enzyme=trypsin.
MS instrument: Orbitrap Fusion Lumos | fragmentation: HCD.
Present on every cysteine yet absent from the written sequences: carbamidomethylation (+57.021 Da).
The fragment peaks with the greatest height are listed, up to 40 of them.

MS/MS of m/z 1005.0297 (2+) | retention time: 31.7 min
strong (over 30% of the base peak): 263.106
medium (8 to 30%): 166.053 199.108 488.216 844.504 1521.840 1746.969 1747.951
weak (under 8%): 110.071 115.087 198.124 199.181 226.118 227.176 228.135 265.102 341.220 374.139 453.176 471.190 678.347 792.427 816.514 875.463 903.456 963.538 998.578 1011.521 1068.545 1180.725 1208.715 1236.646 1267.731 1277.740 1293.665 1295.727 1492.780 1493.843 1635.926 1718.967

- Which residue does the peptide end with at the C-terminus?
  M, that is, methionine.

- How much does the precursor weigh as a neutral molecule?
  2008.045 Da, obtained as 2 × (m/z − 1.00728).

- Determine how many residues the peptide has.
  19 residues.

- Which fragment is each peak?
  110.071	immonium H
166.053	y1
198.124	int(PQ-CO)
199.108	y2-CH4SO
199.181	a2
226.118	int(PQ)
227.176	b2
228.135	int(IN)
263.106	y2
341.220	b3
374.139	y3-NH3
471.190	y4-NH3
488.216	y4
816.514	a8
844.504	b8
998.578	b10
1180.725	a12
1208.715	b12
1277.740	b13-H2O
1493.843	a15
1521.840	b15

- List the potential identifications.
  IINLGPVHPGPLSPEPQPM(+15.99)
How sure: 99%

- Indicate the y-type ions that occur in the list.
  y1, y2 and y4.